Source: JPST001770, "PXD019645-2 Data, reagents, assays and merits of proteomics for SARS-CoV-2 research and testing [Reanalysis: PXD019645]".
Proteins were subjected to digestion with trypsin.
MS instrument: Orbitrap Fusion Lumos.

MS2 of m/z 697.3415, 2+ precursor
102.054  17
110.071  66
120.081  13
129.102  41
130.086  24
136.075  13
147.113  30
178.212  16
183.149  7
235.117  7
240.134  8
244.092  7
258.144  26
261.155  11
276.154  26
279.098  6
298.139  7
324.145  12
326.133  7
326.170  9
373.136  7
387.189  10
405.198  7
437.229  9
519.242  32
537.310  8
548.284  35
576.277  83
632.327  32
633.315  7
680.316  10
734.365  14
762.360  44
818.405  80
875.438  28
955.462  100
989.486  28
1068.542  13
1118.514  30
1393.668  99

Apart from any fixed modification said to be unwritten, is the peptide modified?
Yes, this peptide carries cyclisation to pyroglutamate on the N-terminus.

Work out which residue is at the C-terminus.
Lysine, symbol K.

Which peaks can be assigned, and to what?
y1 +K	147.113
y2 +E	276.154
y3 +E	405.198
y4 +N	519.242
y5 +L	632.327
y6 +W	818.405
y7 +H	955.462
y8 +L	1068.542
b3 +[Gln->pyro-Glu]-QDV	326.133
b5 +LH	576.277
b6 +W	762.360
b7 +L	875.438
b8 +N	989.486
b9 +E	1118.514
y1-H2O	129.102
y1-NH3	130.086
y2-H2O	258.144
y3-H2O	387.189
y10-NH3++	633.315
a3	298.139
a5	548.284
a6	734.365
precursor	1393.668
int. NE	244.092
int. HW	324.145
int. NEE	373.136
int. LHW	437.229
immonium E	102.054
immonium H	110.071

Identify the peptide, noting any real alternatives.
[Gln->pyro-Glu]-QDVLHWLNEEK, firm, 99%

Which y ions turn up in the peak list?
y1, y2, y3, y4, y5, y6, y7 and y8.

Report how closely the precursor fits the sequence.
Expected m/z 697.3410; deviation +0.8 ppm.

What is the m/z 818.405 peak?
m/z 818.405: y6, the last 6 residues (WLNEEK), charge 1+.

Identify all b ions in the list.
b3, b5, b6, b7, b8 and b9.